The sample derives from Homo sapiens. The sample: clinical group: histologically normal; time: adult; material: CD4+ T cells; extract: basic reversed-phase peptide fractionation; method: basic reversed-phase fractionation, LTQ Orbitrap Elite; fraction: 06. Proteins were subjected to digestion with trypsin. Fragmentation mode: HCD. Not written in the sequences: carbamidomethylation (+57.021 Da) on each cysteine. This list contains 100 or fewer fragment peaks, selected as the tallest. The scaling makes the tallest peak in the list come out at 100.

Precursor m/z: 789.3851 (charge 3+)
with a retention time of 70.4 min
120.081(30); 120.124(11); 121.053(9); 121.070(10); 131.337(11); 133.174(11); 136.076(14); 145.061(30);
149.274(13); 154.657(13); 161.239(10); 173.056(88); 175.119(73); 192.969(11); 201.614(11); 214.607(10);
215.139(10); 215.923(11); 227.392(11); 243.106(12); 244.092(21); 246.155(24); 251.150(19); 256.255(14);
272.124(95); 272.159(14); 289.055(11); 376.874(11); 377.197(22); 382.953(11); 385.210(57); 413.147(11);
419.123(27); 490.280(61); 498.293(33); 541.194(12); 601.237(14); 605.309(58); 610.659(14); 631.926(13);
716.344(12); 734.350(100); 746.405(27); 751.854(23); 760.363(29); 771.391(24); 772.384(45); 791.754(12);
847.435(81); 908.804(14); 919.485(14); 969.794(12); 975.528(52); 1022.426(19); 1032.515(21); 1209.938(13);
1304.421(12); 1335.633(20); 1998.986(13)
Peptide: (carb)-EVLLLHNNDQDNALEDLMAR
Probability correct: 0.99
Competing matches: none
PTMs: carbamylation on the N-terminus | Formula: C98H160N30O36S | Calculated monoisotopic mass: 2365.1332 Da | Precursor error: +0.1 ppm | Intensity explained: 57% | Bond coverage: 12 of 19 | Source protein: Ubiquitin-associated protein 1 (UBAP1, Q9NZ09) | Protein positions: 479-498 | Organism: Homo sapiens | Observed mass: 2365.133 Da | Stretches of unproven order: L5-D11, N12-A13
Annotated peaks:
mz,ion
175.119,y1
246.155,y2
377.197,y3
490.280,y4
605.309,y5
734.350,y6
847.435,y7
1032.515,y9
173.056,b1
272.124,b2
385.210,b3
498.293,b4
760.363,b13²⁺
716.344,y6-H2O
751.854,b13-NH3²⁺
145.061,a1
244.092,int(DQ)
251.150,int(LH)